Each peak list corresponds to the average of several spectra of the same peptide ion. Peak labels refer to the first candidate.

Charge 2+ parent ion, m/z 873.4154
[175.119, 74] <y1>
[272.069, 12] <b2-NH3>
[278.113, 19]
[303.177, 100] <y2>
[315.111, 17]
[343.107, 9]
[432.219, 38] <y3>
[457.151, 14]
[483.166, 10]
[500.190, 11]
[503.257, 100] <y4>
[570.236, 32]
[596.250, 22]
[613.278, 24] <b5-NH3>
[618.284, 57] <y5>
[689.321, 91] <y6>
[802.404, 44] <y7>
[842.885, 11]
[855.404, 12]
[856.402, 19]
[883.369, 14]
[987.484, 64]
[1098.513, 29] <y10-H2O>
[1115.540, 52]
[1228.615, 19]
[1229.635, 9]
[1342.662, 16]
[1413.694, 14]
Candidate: QC(cam)KNVQDAIADAEQR - high
Mods: carbamidomethylation on C2; Formula: C69H116N24O27S; Monoisotopic mass: 1744.8162 Da; Intensity explained: 61%; Backbone bonds with an ion: 7 of 14; From protein: Keratin, type II cytoskeletal 2 epidermal (KRT2, P35908); Residues whose order the peaks leave open: Q1-A8

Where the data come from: Sample organism: Homo sapiens. The method of fragmentation was HCD.